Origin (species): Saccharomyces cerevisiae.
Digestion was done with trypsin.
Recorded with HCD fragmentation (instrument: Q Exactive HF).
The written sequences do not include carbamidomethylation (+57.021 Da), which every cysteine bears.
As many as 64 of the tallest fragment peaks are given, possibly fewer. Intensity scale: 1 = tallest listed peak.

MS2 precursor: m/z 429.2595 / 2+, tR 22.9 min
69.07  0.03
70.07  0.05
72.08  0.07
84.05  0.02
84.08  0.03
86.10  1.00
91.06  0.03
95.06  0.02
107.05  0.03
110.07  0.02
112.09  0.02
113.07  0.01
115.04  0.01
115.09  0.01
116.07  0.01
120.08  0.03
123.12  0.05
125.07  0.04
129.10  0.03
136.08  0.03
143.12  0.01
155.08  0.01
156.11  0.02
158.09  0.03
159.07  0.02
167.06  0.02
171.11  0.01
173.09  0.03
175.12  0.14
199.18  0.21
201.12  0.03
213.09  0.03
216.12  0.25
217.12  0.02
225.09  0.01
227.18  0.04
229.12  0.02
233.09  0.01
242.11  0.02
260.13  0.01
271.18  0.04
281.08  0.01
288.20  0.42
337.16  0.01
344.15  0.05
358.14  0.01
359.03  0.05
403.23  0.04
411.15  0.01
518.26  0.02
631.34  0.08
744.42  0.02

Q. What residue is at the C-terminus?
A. Arginine, i.e. R.

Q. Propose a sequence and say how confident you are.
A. IIIDDIR
P(correct): 0.95

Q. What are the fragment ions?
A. 86.10 is imm L/I, 112.09 is imm R-17, 158.09 is y1-17, 175.12 is y1, 199.18 is a2, 201.12 is ID-28 internal, 227.18 is b2, 229.12 is ID internal, 271.18 is y2-17, 288.20 is y2, 344.15 is IDD internal, 403.23 is y3, 518.26 is y4, 631.34 is y5, 744.42 is y6

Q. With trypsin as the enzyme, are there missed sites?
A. No site was missed.